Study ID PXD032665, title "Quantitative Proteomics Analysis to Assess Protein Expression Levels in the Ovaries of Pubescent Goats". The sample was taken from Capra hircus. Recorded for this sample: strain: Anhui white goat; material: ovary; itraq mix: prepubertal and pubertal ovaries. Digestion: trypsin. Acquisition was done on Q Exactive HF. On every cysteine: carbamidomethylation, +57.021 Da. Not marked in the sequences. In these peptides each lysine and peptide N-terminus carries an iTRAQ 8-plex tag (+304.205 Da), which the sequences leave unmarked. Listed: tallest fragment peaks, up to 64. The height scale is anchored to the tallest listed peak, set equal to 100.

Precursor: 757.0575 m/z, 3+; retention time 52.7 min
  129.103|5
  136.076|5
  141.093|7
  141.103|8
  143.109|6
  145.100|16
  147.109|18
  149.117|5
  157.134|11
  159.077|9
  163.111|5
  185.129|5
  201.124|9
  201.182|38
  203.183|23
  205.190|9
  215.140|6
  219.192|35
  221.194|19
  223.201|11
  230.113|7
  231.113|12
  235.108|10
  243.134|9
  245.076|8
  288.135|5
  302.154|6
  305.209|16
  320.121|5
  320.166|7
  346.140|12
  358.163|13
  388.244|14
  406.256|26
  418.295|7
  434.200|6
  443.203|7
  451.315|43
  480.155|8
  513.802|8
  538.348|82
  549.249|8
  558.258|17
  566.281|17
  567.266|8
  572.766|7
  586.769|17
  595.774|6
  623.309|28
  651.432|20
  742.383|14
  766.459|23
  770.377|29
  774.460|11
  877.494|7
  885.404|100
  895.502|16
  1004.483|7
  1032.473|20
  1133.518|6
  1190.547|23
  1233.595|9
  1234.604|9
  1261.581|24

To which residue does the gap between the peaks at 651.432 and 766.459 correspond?
Here the gap is 115.027, a match for aspartate (D) with its residue mass of 115.027.

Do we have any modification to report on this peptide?
No reportable modification.

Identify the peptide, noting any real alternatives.
  TCGFDFTGAIEDISK: 0.99

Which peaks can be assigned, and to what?
b5 (885.40), y2 (538.35), y1 (451.32), b4 (770.38), b3 (623.31), b1 (406.26), b9 (1261.58), y4 (766.46), b8 (1190.55), b6 (1032.47), y3 (651.43), whole tag (305.21), y5 (895.50), a4 (742.38), int. AI-CO (157.13), int. IE (243.13), int. IS (201.12), int. TG (159.08), int. CGFD (480.16), int. ED (245.08), y5-H2O (877.49), a6 (1004.48), int. TGA (230.11), b7 (1133.52), int. IE-CO (215.14), int. GFD (320.12), int. AI (185.13)